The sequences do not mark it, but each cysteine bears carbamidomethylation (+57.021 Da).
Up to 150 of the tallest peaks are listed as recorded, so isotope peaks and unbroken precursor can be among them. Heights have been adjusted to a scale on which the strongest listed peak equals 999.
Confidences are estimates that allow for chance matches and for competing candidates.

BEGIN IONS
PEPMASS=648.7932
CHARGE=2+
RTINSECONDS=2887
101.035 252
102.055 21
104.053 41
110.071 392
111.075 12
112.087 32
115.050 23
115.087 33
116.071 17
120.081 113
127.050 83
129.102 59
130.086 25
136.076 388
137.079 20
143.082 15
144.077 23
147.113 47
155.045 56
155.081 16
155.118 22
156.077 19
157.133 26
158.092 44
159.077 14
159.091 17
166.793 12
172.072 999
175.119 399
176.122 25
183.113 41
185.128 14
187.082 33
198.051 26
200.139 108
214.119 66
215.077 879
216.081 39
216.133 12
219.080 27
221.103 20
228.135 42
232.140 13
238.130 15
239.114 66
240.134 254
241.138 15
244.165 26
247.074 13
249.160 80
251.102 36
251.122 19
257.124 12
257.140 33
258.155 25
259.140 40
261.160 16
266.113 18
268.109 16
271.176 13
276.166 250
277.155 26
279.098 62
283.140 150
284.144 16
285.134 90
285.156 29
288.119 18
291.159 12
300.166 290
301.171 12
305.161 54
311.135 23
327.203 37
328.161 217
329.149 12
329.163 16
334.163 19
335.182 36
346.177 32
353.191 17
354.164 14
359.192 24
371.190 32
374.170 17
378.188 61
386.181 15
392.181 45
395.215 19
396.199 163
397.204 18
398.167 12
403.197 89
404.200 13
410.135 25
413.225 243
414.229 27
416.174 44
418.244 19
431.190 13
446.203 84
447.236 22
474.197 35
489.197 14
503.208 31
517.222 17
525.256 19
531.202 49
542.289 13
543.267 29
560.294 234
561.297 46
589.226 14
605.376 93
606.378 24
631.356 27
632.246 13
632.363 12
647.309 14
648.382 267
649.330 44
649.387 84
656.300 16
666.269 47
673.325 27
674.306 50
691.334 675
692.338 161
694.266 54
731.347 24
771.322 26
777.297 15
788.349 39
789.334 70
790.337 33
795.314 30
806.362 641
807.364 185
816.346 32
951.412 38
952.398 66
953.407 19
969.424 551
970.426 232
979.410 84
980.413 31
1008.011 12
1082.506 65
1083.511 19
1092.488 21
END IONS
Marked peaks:
y1 175.119
y2 276.166
y3 413.225
y4 560.294
y5 691.334
y6 806.362
y7 969.424
y8 1082.506
b1 101.035
b2 215.077
b3 328.161
y1-NH3 158.092
y2-H2O 258.155
y2-NH3 259.140
y3-H2O 395.215
y3-NH3 396.199
y4-NH3 543.267
y5-H2O 673.325
y5-NH3 674.306
y6-H2O 788.349
y6-NH3 789.334
y7-H2O 951.412
y7-NH3 952.398
b2-NH3 198.051
b3-NH3 311.135
b4-NH3 474.197
b5-NH3 589.226
a2 187.082
a3 300.166
internal NL-CO 200.139
internal DM-CO 219.080
internal HT-H2O 221.103
internal NL 228.135
internal HT 239.114
internal DM 247.074
internal LY-CO 249.160
internal YD-CO 251.102
internal FH-CO 257.140
internal LY 277.155
internal YD 279.098
internal FH 285.134
internal FHT 386.181
internal LYD 392.181
internal YDM 410.135
internal MFH 416.174
internal MFHT 517.222
internal DMFH 531.202
immonium M 104.053
immonium H 110.071
immonium R-NH3 112.087
immonium F 120.081
immonium Y 136.076
immonium H isotope 111.075
immonium Y isotope 137.079
y1 isotope 176.122
b2 isotope 216.081
a3 isotope 301.171
b3 isotope 329.163
y3-NH3 isotope 397.204
y3 isotope 414.229
y4 isotope 561.297
y5 isotope 692.338
y6-NH3 isotope 790.337
y6 isotope 807.364
y7-NH3 isotope 953.407
y7 isotope 970.426
y8 isotope 1083.511
Candidate: [+43.0058]-GNLYDMFHTR
Certainty: confident
Other possibilities: n/a
Mods: carbamylation on the N-terminus
Elemental formula: C56H81N17O17S
Bond coverage: 9 of 9
Organism: Homo sapiens
Precursor neutral mass: 1295.572 Da
Stretches of unproven order: none

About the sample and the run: Sample from Homo sapiens. Acquired with HCD fragmentation.